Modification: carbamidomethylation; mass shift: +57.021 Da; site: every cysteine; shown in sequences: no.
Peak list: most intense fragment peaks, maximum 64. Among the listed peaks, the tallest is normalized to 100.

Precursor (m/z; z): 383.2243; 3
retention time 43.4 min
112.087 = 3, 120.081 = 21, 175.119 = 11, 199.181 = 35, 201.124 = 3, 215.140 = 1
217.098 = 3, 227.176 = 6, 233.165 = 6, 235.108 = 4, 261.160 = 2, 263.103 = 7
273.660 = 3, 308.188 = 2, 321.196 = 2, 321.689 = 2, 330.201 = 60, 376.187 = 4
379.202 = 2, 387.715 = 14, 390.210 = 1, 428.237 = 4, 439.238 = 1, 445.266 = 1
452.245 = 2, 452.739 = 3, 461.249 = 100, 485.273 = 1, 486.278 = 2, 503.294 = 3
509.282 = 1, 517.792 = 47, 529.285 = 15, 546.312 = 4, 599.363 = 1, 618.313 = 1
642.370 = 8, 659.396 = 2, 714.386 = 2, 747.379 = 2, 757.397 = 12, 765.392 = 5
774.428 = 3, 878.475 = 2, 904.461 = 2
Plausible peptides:
- LLFDITNRR, probability 0.99
Precursor error: +0.1 ppm; Explained intensity: 93%; Protein match: Ras-related protein Rab-39B (RAB39B, Q96DA2); Position in protein: 87-95
Explained peaks:
112.087 = 3 (Imm-R-NH3), 120.081 = 21 (Imm-F), 175.119 = 11 (y1), 199.181 = 35 (a2), 201.124 = 3 (?), 215.140 = 1 (IT internal)
217.098 = 3 (?), 227.176 = 6 (b2), 233.165 = 6 (LF-CO internal), 235.108 = 4 (FD-CO internal), 261.160 = 2 (LF internal), 263.103 = 7 (FD internal)
273.660 = 3 (y4^2), 308.188 = 2 (?), 321.196 = 2 (y5-H2O^2), 321.689 = 2 (y5-NH3^2), 330.201 = 60 (y5^2), 376.187 = 4 (LFD internal)
379.202 = 2 (y6-NH3^2), 387.715 = 14 (y6^2), 390.210 = 1 (?), 428.237 = 4 (y3-NH3), 439.238 = 1 (?), 445.266 = 1 (y3)
452.245 = 2 (y7-H2O^2), 452.739 = 3 (y7-NH3^2), 461.249 = 100 (y7^2), 485.273 = 1 (?), 486.278 = 2 (?), 503.294 = 3 (?)
509.282 = 1 (y8-NH3^2), 517.792 = 47 (y8^2), 529.285 = 15 (y4-NH3), 546.312 = 4 (y4), 599.363 = 1 (?), 618.313 = 1 (?)
642.370 = 8 (y5-NH3), 659.396 = 2 (y5), 714.386 = 2 (?), 747.379 = 2 (?), 757.397 = 12 (y6-NH3), 765.392 = 5 (?)
774.428 = 3 (y6), 878.475 = 2 (?), 904.461 = 2 (y7-NH3)

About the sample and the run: Species of origin: Homo sapiens. Ions fragmented via HCD.